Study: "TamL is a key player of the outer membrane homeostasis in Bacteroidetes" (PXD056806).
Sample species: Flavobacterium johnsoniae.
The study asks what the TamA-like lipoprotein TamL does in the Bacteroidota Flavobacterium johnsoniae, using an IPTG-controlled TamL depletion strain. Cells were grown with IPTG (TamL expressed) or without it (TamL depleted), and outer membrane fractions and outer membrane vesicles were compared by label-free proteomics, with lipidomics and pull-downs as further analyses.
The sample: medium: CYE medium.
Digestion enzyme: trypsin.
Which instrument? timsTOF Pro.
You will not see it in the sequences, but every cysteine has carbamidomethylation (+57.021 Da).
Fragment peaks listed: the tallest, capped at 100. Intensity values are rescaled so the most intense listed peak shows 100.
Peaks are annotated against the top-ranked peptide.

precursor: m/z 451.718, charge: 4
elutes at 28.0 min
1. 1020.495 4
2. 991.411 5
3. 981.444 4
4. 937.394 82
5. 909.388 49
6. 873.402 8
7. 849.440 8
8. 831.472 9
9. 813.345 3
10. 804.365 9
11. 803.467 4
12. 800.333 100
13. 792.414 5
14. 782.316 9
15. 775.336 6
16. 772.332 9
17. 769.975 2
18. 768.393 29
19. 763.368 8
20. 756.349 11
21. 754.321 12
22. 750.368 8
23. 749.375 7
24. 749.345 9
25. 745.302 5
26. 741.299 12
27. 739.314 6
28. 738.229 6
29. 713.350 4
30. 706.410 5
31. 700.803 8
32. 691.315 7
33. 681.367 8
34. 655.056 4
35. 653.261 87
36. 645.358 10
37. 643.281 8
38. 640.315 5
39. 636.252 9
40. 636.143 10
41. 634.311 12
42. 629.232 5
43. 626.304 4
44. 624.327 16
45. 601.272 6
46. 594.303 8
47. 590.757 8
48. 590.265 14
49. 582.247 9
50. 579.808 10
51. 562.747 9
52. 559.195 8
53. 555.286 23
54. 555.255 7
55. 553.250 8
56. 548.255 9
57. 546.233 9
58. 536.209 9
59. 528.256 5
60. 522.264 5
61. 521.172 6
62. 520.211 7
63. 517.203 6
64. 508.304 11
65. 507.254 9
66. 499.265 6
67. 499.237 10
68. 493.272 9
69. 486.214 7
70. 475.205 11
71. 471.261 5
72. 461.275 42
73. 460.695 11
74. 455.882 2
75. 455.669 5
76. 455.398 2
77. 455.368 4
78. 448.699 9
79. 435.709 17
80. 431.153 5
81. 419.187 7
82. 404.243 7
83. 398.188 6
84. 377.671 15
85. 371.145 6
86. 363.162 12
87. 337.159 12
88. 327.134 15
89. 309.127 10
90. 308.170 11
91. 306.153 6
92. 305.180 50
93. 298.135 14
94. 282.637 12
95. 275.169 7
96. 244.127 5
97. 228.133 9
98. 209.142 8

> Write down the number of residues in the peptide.
Its length is 16 residues.

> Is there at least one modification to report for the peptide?
No.

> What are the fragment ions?
305.180 (y3 +SAK), 404.243 (y4 +V), 461.275 (y5 +G), 624.327 (y6 +Y), 681.367 (y7 +G), 768.393 (y8 +S), 691.315 (y13²⁺), 653.261 (b5), 327.134 (b5²⁺), 800.333 (b6 +F), 937.394 (b7 +H), 590.757 (b10²⁺ +VSG), 700.803 (b12²⁺ +YG), 553.250 (b15³⁺ +VSA), 750.368 (y8-H2O), 849.440 (y9-H2O), 782.316 (b6-H2O), 582.247 (b10-NH3²⁺), 772.332 (a6), 909.388 (a7), 244.127 (int VSG)

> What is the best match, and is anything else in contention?
ERHDDFHVSGYGVSAK
Estimated confidence: 99%
Competing matches: -

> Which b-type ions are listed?
b5, b6, b7, b10, b12 and b15.

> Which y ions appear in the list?
y3, y4, y5, y6, y7, y8 and y13.

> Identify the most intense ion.
m/z 800.333 = b6; the first 6 residues (ERHDDF), charge 1+.